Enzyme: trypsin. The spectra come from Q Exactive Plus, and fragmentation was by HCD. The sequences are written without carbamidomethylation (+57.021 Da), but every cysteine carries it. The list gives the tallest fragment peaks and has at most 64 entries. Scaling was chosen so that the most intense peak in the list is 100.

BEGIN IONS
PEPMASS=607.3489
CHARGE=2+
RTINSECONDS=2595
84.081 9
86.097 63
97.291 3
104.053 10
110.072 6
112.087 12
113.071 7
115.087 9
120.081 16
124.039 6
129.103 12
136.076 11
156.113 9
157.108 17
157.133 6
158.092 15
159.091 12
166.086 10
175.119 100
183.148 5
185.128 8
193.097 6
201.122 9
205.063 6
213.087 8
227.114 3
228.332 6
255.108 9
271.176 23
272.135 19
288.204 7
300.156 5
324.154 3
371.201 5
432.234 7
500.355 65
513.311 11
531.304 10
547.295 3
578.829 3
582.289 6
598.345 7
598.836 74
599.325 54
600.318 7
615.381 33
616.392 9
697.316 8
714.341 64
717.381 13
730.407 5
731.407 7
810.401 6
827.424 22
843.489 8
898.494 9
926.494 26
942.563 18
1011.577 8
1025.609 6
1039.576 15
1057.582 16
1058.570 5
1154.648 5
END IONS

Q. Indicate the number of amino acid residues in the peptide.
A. Its length is 10 residues.

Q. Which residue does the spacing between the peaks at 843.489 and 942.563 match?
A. The step is 99.074; valine (V) has residue mass 99.068 and matches it.

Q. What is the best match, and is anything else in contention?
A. RDVIDDLVLR (almost certain, 99%)

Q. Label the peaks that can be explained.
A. y(1) 175.119, y(2) 288.204, y(4) 500.355, y(5) 615.381, y(6) 730.407, y(7) 843.489, y(8) 942.563, y(9) 1057.582, b(2) 272.135, b(3) 371.201, b(5)^2 300.156, b(6) 714.341, b(7) 827.424, b(8) 926.494, b(9) 1039.576, y(1)-H2O 157.108, y(1)-NH3 158.092, y(2)-NH3 271.176, b(2)-NH3 255.108, b(5)-NH3 582.289, b(6)-NH3 697.316, b(7)-NH3 810.401, a(8) 898.494, a(9) 1011.577, precursor-H2O^2 598.345, precursor-NH3^2 598.836, imm L/I 86.097, imm R-NH3 112.087

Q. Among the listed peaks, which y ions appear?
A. y1, y2, y4, y5, y6, y7, y8 and y9.

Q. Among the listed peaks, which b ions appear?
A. b2, b3, b5, b6, b7, b8 and b9.

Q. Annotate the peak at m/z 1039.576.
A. Peak at m/z 1039.576, assigned b(9): the first 9 residues (RDVIDDLVL), charge 1+.

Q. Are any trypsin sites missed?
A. It contains 1, located after R1.